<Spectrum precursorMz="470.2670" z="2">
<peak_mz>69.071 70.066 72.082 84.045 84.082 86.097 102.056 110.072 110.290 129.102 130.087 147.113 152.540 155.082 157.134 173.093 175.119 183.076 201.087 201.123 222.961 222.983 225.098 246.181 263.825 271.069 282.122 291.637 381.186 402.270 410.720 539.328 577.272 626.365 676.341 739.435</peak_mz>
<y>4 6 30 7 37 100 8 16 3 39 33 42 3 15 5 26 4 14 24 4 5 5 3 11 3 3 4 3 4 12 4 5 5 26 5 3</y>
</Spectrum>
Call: EAISHGVVK
Probability correct: 99%
Close rivals: nothing close
Calculated mass: 938.5185 Da
Precursor mass error: +1.0 ppm
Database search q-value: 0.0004
Species: Sordaria macrospora
Observed mass: 938.519 Da
Marked peaks: {"imm. V": 72.082, "imm. E-H2O": 84.045, "imm. K-NH3": 84.082, "imm. L/I": 86.097, "a1": 102.056, "imm. H": 110.072, "y1-H2O": 129.102, "y1-NH3": 130.087, "y1": 147.113, "a2": 173.093, "b2-H2O": 183.076, "b2": 201.087, "int(IS)": 201.123, "int(SH)": 225.098, "y2": 246.181, "int(SHG)": 282.122, "int(SHGV)": 381.186, "y4": 402.270, "y5": 539.328, "b6-H2O": 577.272, "y6": 626.365, "b7-H2O": 676.341, "y7": 739.435}

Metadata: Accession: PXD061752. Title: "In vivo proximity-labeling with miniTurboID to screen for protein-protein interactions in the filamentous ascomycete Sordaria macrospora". Sample source (organism): Sordaria macrospora. Mycelium grown 3 days in BMM, biotin pulse; lysis, Strep-Tactin affinity capture of biotinylated proteins, SDS-PAGE, in-gel trypsin digestion, C18 StageTips; nanoLC C18 on Q Exactive HF, data-dependent top10 HCD; MaxQuant LFQ. Recorded for this sample: material: mycelium, biotin affinity-enriched proteins; medium: Biomalt maize medium. The proteins were cleaved with trypsin. Run on Q Exactive HF. Multiply charged fragments may be listed at their singly charged m/z, since the data were charge-deconvoluted.